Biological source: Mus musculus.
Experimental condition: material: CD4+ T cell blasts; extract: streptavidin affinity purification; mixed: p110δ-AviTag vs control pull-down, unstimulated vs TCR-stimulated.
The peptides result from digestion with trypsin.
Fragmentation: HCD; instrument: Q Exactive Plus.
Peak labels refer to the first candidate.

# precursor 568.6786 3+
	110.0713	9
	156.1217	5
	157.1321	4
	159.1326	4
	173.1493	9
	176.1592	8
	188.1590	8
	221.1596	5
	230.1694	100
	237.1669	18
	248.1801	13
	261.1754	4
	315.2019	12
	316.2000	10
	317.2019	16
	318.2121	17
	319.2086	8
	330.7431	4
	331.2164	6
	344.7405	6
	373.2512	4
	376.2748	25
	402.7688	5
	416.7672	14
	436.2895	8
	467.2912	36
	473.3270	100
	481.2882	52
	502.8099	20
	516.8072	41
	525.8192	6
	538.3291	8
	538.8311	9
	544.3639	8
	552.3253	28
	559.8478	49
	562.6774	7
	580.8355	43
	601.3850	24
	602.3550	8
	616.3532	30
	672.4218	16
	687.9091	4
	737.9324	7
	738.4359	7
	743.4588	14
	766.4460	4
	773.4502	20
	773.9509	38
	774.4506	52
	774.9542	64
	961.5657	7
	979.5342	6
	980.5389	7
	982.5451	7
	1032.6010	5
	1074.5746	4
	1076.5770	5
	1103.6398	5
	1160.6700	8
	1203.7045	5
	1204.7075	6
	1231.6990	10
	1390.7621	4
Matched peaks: {"376.2748": "y1", "473.3270": "y2", "237.1669": "y2(2+)", "544.3639": "y3", "601.3850": "y4", "672.4218": "y5", "743.4588": "y6", "331.2164": "b1", "344.7405": "b2(2+)", "373.2512": "b3(2+)", "416.7672": "b4(2+)", "961.5657": "b5", "481.2882": "b5(2+)", "1032.6010": "b6", "516.8072": "b6(2+)", "1103.6398": "b7", "552.3253": "b7(2+)", "1160.6700": "b8", "580.8355": "b8(2+)", "1231.6990": "b9", "616.3532": "b9(2+)", "1203.7045": "a9", "562.6774": "parent-H2O(3+)", "230.1694": "tag ion", "1204.7075": "a9+i"}
ID: [+229.1629]-TK[+229.1629]GSEAAGAPK[+229.1629]
Reliability: almost certain
Alternative assignments: none close
Modified residues: a TMT 6/10/11-plex tag on the N-terminus, a TMT 6/10/11-plex tag on K2 and a TMT 6/10/11-plex tag on K11 | Precursor mass error: -2.7 ppm | Explained intensity: 53% | Backbone bonds with an ion: 10 of 10 | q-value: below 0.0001 | Order not shown by the fragments: none